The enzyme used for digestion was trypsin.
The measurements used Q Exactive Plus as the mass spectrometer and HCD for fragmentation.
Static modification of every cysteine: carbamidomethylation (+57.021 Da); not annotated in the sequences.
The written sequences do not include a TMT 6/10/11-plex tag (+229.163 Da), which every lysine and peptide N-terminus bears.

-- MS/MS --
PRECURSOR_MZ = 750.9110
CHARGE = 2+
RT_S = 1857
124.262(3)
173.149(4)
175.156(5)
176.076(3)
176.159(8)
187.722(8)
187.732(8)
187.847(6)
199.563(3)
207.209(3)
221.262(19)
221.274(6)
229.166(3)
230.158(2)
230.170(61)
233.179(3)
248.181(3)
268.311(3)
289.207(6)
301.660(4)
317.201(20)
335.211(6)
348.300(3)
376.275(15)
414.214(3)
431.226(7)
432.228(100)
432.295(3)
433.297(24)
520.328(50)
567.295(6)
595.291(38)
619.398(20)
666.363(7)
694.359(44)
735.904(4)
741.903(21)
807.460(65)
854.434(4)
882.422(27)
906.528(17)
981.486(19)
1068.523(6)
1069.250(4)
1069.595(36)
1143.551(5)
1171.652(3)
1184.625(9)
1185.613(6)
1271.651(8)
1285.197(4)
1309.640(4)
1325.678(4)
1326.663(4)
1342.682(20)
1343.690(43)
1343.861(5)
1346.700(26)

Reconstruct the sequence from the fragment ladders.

The precursor is at m/z 750.9110, its charge is 2+, and its neutral mass is 1499.807 Da.

From a start of water plus a proton (19.018), the y ions read from the C-terminal end:
y1 376.275: +357.257 = K(+229.16)
y2 433.297: +57.022 = G
y3 520.328: +87.031 = S
y4 619.398: +99.070 = V
y6 807.460: +188.062 = a gap that may be G + M, or S + T (this step gives no order)
y7 906.528: +99.068 = V
y8 1069.595: +163.067 = Y
y9 1184.625: +115.030 = D
Last y -> MH+ (whole peptide): 316.19 = S with the terminal +229.16

The b series goes from the N-terminus, and its starting value is a proton (1.007):
b1 317.201: +316.194 = S with the terminal +229.16
b2 432.228: +115.027 = D
b3 595.291: +163.063 = Y
b4 694.359: +99.068 = V
b6 882.422: +188.063 = a gap that may be G + M, or S + T (this step gives no order)
b7 981.486: +99.064 = V
b8 1068.523: +87.037 = S
From the final b ion to the whole peptide (MH+ minus water): 414.28 = a gap that may be G + K(+229.16) (this step gives no order)

These singly charged ions give only part of the sequence: SDYV{188.063}VSGK.

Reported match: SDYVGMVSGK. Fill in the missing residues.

- GM: calculated 188.062, observed 188.063
Peptide mass: 1499.806 Da (calculated).

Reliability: 99%
Peak labels: [(230.170, "cleaved tag"), (289.207, "a1"), (317.201, "b1"), (376.275, "y1"), (414.214, "b2-H2O"), (432.228, "b2"), (433.297, "y2"), (520.328, "y3"), (567.295, "a3"), (595.291, "b3"), (619.398, "y4"), (666.363, "a4"), (694.359, "b4"), (741.903, "precursor-H2O++"), (807.460, "y6"), (882.422, "b6"), (906.528, "y7"), (981.486, "b7"), (1068.523, "b8"), (1069.595, "y8"), (1184.625, "y9")]